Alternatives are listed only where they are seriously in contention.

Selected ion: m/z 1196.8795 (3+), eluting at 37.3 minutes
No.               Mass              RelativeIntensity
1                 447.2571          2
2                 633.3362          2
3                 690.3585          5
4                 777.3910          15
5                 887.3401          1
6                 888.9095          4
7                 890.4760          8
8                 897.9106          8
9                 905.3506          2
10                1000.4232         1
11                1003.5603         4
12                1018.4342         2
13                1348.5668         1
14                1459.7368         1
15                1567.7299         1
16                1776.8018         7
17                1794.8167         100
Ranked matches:
1. DDGFMLSKEALAAC(+57.02)DVAIFIYDSSDEYSWNR - toss-up
Explained peaks: 1794.8167 is b17, 897.9106 is b17^2, 1776.8018 is b17-H2O, 888.9095 is b17-H2O^2

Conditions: Sampled organism(s): Arabidopsis thaliana. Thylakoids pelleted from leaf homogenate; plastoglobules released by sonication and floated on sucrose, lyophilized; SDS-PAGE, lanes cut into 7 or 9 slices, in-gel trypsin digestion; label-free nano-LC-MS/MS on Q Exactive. Conditions of this sample: strain: Col-0; time: 2.5 weeks growth; medium: soil, 16 hour photoperiod. Enzyme used for proteolysis: trypsin. The instrument used was Q Exactive.